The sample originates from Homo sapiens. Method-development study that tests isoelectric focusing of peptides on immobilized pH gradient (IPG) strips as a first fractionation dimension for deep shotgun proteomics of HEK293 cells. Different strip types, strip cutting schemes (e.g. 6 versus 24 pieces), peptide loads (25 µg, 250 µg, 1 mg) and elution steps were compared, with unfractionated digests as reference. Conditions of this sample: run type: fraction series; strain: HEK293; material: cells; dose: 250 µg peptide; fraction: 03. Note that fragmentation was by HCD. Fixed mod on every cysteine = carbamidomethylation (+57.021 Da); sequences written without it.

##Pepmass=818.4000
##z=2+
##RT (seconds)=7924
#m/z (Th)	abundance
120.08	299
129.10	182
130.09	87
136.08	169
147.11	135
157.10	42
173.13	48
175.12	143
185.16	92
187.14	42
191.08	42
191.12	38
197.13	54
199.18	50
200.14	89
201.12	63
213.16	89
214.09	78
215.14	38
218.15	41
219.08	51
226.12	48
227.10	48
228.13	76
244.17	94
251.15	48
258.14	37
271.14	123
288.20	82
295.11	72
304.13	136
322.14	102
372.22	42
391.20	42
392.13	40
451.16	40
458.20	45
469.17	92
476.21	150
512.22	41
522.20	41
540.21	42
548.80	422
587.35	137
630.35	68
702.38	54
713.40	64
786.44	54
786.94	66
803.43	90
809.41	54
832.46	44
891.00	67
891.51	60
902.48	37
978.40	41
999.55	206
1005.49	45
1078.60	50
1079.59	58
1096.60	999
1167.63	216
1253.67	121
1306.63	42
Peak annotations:
imm. F	120.08
VT-CO internal	173.13
y1	175.12
M[+15.9949]A-CO internal	191.08
PV internal	197.13
VT internal	201.12
M[+15.9949]A internal	219.08
y2	288.20
FM[+15.9949] internal	295.11
b3-H2O	304.13
b3	322.14
b4-H2O	451.16
b4	469.17
b5-CH4SO	476.21
a5	512.22
b5-H2O	522.20
b5	540.21
y10²⁺	548.80
y5	587.35
y6	702.38
y7	803.43
p-H2O²⁺	809.41
y8	902.48
y9	999.55
y10-H2O	1078.60
y10	1096.60
y11	1167.63
Leading candidate: SSFM[+15.9949]APPVTDLGELR (almost certain, 99%)
Modifications: oxidation on M4; Formula: C71H114N18O24S; Calculated mass: 1634.7974 Da; Precursor error: -7.3 ppm; Explained intensity: 60%; Cleavages seen: 10 of 14; From protein: Oxygen-dependent coproporphyrinogen-III oxidase, mitochondrial (CPOX, P36551); Residues: 128-142; Precursor neutral mass: 1634.785 Da; Order taken from the database: S1-F3, L11-E13